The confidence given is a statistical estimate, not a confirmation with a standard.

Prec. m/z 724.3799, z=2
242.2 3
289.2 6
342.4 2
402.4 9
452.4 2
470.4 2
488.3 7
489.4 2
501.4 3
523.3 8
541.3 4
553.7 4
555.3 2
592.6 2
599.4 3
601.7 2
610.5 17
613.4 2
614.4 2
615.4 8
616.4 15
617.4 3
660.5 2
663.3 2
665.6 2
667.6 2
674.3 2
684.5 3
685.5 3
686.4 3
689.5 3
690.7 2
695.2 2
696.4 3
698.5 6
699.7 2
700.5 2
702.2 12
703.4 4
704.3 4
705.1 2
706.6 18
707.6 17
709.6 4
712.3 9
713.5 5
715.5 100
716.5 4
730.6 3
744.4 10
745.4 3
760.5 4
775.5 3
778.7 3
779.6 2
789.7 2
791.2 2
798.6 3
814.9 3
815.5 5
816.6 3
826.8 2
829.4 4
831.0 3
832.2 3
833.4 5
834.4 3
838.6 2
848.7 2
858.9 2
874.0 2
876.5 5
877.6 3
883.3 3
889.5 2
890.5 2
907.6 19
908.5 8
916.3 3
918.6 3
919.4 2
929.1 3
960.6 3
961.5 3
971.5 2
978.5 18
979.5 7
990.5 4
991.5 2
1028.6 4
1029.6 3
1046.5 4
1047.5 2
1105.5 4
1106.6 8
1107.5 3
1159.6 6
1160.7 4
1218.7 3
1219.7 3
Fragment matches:
  488.3 y4
  616.4 y5 +Q
  876.5 y7 +FI
  990.5 y8 +N
  1105.5 y9 +D
  1218.7 y10 +I
  960.6 b8
  242.2 y2-H2O
  712.3 y6-NH3
  555.3 b5-NH3
  702.2 b6-NH3
  715.5 p-H2O++
  489.4 y4 iso1
  617.4 y5 iso1
  703.4 b6-NH3 iso1
  713.5 y6-NH3 iso1
  877.6 y7 iso1
  991.5 y8 iso1
Potential peptides: {"QTIDNFIQNNIK": "almost certain"}
Calculated mass: 1446.7467 Da
Precursor mass error: -1.0 ppm
Protein: BTB domain-containing protein (A0A8W8L053)
Position in protein: 153-164
Organism: Magallana gigas
Neutral mass: 1446.745 Da
Residues the ladder does not order: Q1-T2, F6-I7, N9-K12

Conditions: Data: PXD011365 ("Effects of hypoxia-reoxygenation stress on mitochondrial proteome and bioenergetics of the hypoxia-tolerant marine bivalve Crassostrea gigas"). The sample was sourced from Magallana gigas. The sample: material: gill mitochondria; extract: phosphoprotein-enriched mitochondrial proteins. The protease here was trypsin. Fragment masses are of low resolution, good to about 0.5 m/z.